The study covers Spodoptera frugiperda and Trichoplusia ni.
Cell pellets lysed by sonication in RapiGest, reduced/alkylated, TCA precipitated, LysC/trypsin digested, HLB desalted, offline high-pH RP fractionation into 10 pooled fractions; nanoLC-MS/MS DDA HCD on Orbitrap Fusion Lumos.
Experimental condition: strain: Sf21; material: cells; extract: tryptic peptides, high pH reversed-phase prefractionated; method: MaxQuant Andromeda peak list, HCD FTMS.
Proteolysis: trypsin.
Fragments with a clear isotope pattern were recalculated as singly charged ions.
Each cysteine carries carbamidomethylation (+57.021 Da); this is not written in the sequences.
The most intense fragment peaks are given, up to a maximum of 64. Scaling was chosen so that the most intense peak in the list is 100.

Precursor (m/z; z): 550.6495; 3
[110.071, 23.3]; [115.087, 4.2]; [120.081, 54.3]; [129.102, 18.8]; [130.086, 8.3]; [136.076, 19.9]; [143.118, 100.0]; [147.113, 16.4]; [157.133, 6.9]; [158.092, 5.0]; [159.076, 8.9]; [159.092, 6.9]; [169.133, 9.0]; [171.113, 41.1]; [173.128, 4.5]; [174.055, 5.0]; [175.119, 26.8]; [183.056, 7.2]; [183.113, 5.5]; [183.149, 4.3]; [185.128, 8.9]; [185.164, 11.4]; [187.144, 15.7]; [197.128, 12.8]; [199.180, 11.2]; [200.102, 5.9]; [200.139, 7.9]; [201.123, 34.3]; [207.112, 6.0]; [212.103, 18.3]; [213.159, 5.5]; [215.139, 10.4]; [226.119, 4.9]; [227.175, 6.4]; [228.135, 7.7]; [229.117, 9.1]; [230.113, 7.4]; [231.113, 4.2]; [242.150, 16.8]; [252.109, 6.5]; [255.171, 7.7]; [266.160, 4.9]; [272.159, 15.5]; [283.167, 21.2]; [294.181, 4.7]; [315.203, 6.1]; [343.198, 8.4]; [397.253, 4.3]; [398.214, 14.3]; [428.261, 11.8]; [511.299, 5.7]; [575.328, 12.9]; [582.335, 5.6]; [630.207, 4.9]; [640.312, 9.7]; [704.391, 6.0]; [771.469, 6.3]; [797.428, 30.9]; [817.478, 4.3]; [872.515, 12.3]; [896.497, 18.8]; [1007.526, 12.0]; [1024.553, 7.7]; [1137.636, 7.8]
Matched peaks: y1 at 147.11, y3 at 398.21, y4 at 511.30, y5 at 582.34, y7 at 797.43, y8 at 896.50, y9 at 1024.55, y10 at 1137.64, b2 at 171.11, b3 at 242.15, y1-H2O at 129.10, y1-NH3 at 130.09, y2-H2O at 266.16, y9-NH3 at 1007.53, a2 at 143.12, int. ASA-H2O at 212.10, int. ASA at 230.11, int. LAS at 272.16, int. LASA at 343.20, imm. H at 110.07
Assignment: GLASALLQVSQAINHK (99%)
Chemical formula: C72H124N22O22
Backbone bonds with an ion: 10 of 15
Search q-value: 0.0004
Residues whose order the peaks leave open: G1-L2, S4-L6, S10-Q11, N14-H15